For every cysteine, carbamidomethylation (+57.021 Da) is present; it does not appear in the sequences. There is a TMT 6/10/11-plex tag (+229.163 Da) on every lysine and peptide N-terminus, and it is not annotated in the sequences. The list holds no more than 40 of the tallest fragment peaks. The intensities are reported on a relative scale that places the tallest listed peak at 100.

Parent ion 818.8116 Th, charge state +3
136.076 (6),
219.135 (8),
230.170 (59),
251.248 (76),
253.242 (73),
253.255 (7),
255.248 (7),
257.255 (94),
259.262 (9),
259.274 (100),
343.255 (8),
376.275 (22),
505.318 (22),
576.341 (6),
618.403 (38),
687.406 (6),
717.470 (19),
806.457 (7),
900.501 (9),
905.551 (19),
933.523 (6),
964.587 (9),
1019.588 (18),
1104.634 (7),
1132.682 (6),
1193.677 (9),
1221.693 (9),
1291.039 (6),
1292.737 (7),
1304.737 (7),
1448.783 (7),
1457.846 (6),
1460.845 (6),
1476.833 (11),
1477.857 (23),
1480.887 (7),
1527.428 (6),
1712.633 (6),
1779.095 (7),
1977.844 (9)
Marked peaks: immonium Y (136.076), cleaved tag (230.170), y1 (376.275), y2 (505.318), y3 (618.403), y4 (717.470), y6 (905.551), b4 (964.587), y7 (1019.588), y8 (1132.682), b6 (1221.693)
Assignment: YVKDWATINSTVLEK
Confidence: secure, 99%
Precursor mass error: -0.4 ppm
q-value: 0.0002
Protein match: BTB domain-containing protein (MGAL_10B075018, A0A8B6CHR8)
Organism: Mytilus galloprovincialis
Measured neutral mass: 2453.413 Da

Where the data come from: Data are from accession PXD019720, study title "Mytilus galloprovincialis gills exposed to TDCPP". The sample originates from Mytilus galloprovincialis. Experimental condition: run type: fraction series; material: gills; mixed conditions: control, solvent control (acetone) and TDCPP 10 µg/L at 7 and 28 days; extract: high pH reversed-phase peptide fraction; fraction: fraction 7. The protease here was trypsin. The experiment used LTQ Orbitrap Elite as its mass spectrometer.